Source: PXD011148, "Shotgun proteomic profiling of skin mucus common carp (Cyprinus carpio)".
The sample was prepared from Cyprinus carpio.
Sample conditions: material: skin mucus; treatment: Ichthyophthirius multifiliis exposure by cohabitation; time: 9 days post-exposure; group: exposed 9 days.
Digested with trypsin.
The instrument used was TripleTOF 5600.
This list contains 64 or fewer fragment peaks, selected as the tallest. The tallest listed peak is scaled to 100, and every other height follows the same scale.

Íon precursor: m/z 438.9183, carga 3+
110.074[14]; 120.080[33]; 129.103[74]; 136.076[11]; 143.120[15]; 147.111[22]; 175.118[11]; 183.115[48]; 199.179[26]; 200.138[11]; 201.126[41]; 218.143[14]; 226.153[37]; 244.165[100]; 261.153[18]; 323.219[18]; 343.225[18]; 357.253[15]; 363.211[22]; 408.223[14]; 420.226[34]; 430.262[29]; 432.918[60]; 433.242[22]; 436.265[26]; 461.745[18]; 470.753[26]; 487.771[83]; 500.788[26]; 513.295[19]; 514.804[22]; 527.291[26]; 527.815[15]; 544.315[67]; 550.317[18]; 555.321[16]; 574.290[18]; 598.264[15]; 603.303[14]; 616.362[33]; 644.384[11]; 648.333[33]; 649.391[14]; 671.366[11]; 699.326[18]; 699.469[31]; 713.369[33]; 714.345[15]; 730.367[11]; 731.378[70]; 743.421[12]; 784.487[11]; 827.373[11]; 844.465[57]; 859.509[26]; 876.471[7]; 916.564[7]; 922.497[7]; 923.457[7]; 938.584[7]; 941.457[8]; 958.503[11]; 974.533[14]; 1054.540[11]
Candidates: {"QVLDC(+57.02)TKLIPK": "90%", "QVIDC(+57.02)TKLIPK": "5%"}
These differ only by I and L, which have the same mass.
Monoisotopic mass: 1313.7377 Da
Explained intensity: 45%
Backbone bonds with an ion: 7 of 10
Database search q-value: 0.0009
Observed mass: 1313.733 Da
Matched peaks for the first candidate:
244.165: y2
487.771: y8++
129.103: y1-H2O
544.315: y9++
432.918: parent-H2O+++
226.153: y2-H2O
699.469: y6
430.262: y7++
859.509: y7
470.753: b8-H2O++
527.291: b9-H2O++
147.111: y1
433.242: parent-NH3+++
363.211: y9+++
699.326: b6-H2O
357.253: y3
598.264: b5-H2O
974.533: y8
200.138: a2
958.503: b8
1054.540: b9-NH3